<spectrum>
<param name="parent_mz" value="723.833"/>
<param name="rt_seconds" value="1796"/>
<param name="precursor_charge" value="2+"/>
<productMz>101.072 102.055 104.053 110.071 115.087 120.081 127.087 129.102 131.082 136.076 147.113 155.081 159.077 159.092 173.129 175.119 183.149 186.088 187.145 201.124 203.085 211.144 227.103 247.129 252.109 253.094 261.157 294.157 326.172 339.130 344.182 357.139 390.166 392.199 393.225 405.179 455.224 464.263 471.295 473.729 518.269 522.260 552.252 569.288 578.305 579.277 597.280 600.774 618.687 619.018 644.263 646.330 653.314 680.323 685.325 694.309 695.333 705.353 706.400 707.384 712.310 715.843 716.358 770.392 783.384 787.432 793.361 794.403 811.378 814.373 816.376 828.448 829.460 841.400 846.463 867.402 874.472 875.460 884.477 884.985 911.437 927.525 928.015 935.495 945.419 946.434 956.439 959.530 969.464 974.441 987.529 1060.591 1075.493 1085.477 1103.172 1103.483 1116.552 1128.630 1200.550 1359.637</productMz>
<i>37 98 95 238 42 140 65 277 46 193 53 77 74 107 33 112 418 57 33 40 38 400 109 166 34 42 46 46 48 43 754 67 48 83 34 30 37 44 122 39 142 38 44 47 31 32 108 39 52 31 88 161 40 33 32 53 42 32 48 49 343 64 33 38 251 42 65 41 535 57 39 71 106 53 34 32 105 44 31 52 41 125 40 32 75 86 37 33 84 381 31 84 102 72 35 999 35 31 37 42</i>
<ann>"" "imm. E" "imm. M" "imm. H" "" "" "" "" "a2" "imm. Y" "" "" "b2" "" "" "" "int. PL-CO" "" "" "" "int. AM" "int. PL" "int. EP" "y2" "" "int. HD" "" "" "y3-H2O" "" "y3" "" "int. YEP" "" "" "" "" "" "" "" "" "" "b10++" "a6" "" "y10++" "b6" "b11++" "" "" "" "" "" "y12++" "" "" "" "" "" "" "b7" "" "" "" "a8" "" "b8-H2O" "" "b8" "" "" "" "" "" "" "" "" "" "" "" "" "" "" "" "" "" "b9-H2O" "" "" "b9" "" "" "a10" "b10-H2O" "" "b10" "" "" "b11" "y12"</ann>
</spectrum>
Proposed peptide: SAMGLHDVYEPLD
Certainty: 99%
Modified residues: none; Elemental formula: C63H95N15O22S; Calculated monoisotopic mass: 1445.6497 Da; Explained intensity: 59%; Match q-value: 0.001; Taxon: Akkermansia muciniphila; Termini: one end was not made by the enzyme; Residues whose order the peaks leave open: G4-H6, L12-D13

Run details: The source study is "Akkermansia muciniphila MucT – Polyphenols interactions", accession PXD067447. Organism of origin: Akkermansia muciniphila ATCC BAA-835. Sample conditions: strain: MucT (ATCC BAA-835); material: cells; medium: basal medium; treatment: vehicle control; time: 21 h. Cleavage enzyme: trypsin. Instrument and fragmentation method: Orbitrap Exploris 480, HCD.